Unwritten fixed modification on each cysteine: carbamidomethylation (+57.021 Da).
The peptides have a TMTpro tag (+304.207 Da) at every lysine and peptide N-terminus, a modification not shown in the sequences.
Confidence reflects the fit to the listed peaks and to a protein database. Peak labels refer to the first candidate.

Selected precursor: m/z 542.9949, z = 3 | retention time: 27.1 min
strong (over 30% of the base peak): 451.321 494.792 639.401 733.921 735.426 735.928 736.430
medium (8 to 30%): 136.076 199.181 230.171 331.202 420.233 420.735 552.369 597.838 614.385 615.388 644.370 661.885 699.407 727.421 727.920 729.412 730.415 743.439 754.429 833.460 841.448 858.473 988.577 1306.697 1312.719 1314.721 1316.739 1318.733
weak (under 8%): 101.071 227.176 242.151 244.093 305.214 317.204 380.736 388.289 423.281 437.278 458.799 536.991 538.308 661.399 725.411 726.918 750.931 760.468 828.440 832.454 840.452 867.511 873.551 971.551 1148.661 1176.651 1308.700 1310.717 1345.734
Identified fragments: 451.321 (y1) | 552.369 (y2) | 639.401 (y3) | 754.429 (y4) | 867.511 (y5) | 661.399 (b3) | 331.202 (b3^2) | 760.468 (b4) | 380.736 (b4^2) | 873.551 (b5) | 437.278 (b5^2) | 988.577 (b6) | 494.792 (b6^2) | 538.308 (b7^2) | 1176.651 (b8) | 1148.661 (y8-18) | 644.370 (b3-17) | 743.439 (b4-17) | 971.551 (b6-17) | 536.991 (precursor-18^3) | 305.214 (tag ion)
Candidate sequences:
* RAEVLDSTK (very strong, 99%)
PTMs: only the fixed ones
Share of listed intensity explained: 36%
Cleavages seen: 6 of 8
Source protein: Cytochrome b-c1 complex subunit Rieske, mitochondrial (Uqcrfs1, Q9CR68)
Taxon: Mus musculus
Observed mass: 1625.963 Da
Residues whose order the peaks leave open: R1-E3

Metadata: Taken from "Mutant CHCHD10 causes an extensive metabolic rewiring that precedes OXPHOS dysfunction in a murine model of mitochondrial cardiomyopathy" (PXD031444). Source species: Mus musculus. Sample conditions: material: heart. Cleavage enzyme: trypsin. Mass spectrometer: Orbitrap Fusion Lumos. Fragmentation method: HCD.